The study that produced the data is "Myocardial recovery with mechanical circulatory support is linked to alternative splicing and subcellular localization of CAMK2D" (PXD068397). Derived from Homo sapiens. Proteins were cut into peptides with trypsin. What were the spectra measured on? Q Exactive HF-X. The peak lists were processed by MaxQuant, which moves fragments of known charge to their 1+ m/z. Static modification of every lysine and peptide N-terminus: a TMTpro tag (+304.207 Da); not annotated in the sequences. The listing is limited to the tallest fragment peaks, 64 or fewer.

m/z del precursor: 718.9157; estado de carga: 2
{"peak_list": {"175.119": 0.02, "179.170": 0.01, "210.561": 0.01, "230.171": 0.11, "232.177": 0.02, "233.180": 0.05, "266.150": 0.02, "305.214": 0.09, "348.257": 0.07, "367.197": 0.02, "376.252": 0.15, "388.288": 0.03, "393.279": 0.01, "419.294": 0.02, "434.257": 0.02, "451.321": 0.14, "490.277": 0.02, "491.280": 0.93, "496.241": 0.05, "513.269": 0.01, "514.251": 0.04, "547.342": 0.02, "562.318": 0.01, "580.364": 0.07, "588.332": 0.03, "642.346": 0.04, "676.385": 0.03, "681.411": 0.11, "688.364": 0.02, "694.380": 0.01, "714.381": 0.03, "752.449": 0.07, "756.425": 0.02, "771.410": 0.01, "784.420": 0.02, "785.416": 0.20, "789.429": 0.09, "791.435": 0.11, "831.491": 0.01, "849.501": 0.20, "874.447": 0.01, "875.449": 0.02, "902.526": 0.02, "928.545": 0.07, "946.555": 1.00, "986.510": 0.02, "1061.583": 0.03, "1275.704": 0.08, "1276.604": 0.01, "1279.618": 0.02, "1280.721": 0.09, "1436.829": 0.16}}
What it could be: {"ADPPATEK": "99%"}
PTMs: only the fixed ones
Formula: C51[13C]14H107N11[15N]4O20
Share of listed intensity explained: 73%
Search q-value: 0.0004
Taxon: Homo sapiens
Order not fixed by the main ion series: none
Peak annotations:
m/z 451.321: y1+
m/z 580.364: y2+
m/z 681.411: y3+
m/z 752.449: y4+
m/z 849.501: y5+
m/z 946.555: y6+
m/z 1061.583: y7+
m/z 376.252: b1+
m/z 491.280: b2+
m/z 588.332: b3+
m/z 756.425: b5+
m/z 986.510: b7+
m/z 831.491: y5-H2O+
m/z 928.545: y6-H2O+
m/z 348.257: a1+
m/z 1436.829: parent+
m/z 266.150: PPA internal
m/z 367.197: PPAT internal
m/z 496.241: PPATE internal
m/z 305.214: tag ion